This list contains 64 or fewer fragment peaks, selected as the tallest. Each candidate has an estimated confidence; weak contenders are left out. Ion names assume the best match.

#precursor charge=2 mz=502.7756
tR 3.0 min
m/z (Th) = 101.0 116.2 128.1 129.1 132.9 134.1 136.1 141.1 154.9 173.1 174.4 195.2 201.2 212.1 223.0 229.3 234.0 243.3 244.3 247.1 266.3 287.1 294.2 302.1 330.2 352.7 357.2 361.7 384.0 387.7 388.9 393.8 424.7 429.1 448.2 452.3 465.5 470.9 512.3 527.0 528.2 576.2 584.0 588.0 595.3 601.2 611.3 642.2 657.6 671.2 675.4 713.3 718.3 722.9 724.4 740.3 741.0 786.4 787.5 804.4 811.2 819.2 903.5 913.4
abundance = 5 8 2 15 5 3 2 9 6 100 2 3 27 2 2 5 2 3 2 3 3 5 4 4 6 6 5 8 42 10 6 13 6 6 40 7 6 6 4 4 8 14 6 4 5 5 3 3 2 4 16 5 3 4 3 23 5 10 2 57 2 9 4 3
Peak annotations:
y2 +M[Oxidation]K 294.2
y4 +PG 448.2
y5 +K 576.2
y6 +V 675.4
y7 +E 804.4
y8 +V 903.5
b2 +TV 201.2
b3 +E 330.2
b4 +V 429.1
y1-H2O 129.1
y7-H2O 786.4
y7-H2O^2+ 393.8
a2 173.1
a3 302.1
First choice: TVEVKPGM[Oxidation]K (99%)
PTMs: oxidation on M8
Calculated monoisotopic mass: 1003.5372 Da
Error: -0.6 ppm
Matched intensity: 53%
Bonds covered: 6 of 8
Order not shown by the fragments: P6-G7, M8-K9

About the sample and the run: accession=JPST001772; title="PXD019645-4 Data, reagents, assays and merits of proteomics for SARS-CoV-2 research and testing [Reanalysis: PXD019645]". Spectral libraries for DIA and PRM assays of viral proteins were also generated. Protease: trypsin. Instrument = Orbitrap Fusion Lumos. Low-resolution MS/MS; allow 0.5 m/z on fragment masses.